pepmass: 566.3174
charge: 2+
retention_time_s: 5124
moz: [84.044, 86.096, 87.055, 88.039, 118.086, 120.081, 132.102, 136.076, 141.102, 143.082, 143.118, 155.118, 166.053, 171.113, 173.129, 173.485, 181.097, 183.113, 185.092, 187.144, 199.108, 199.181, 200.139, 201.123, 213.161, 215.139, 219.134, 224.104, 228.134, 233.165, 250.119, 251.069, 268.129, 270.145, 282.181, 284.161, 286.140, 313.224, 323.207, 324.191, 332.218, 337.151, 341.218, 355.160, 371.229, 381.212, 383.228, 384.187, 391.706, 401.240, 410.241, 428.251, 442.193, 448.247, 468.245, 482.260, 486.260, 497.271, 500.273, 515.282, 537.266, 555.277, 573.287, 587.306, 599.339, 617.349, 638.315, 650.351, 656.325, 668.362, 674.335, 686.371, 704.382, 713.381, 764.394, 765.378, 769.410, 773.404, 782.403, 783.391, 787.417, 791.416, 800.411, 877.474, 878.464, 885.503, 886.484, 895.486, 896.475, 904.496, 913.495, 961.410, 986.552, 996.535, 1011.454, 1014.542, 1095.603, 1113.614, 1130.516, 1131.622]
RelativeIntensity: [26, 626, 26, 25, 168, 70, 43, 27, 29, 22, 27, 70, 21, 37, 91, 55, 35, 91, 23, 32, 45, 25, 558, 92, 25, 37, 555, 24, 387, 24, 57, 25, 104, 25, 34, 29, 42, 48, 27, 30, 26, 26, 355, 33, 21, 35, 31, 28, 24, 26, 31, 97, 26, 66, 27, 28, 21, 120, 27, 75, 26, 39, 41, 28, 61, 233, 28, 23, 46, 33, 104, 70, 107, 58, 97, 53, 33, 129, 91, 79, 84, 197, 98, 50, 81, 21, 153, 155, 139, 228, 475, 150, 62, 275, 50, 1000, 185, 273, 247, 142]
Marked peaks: 1014.542 (b10) | 86.096 (imm L/I) | 200.139 (a2) | 219.134 (y2) | 913.495 (b9) | 228.134 (b2) | 341.218 (b3) | 996.535 (b10-18) | 617.349 (y6) | 904.496 (y9) | 791.416 (y8) | 118.086 (y1) | 895.486 (b9-18) | 886.484 (y9-18) | 1131.622 (p) | 896.475 (b9-17) | 773.404 (y8-18) | 497.271 (b5-18) | 704.382 (y7) | 268.129 (internal-SPT-18) | 800.411 (b8) | 428.251 (b4) | 201.123 (y2-18) | 782.403 (b8-18) | 783.391 (b8-17) | 515.282 (b5) | 686.371 (y7-18) | 986.552 (a10) | 599.339 (y6-18) | 713.381 (b7) | 313.224 (a3) | 199.108 (internal-PT) | 286.140 (internal-SPT) | 215.139 (internal-LT) | 171.113 (internal-PT-28) | 181.097 (internal-PT-18) | 187.144 (internal-LT-28) | 410.241 (b4-18) | 324.191 (b3-17) | 500.273 (internal-PTSLT) | 323.207 (b3-18) | 332.218 (y3) | 87.055 (a1) | 401.240 (y4-18) | 185.092 (internal-SP) | 885.503 (a9)
Match: NLLSSPTSLTV
Match probability: 0.99
Formula: C49H86N12O18
Calculated monoisotopic mass: 1130.6183 Da
Matched intensity: 72%
Source protein: Forkhead box protein O1 (FOXO1, Q12778)
Location: 379-389
Organism: Homo sapiens
Observed mass: 1130.620 Da
Order not shown by the fragments: N1-L2, P6-T7

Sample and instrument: The sample analysed here came from Homo sapiens. Sample conditions: run type: fraction series; strain: SK-N-MC expressing HLA-A*02:01; material: cells; health: Ewing sarcoma; treatment: untreated; extract: HLA class I peptides (bb7.2 immunoprecipitation); fraction: 4. Prep note: protease digestion skipped. Mass spectrometer used: Orbitrap Fusion.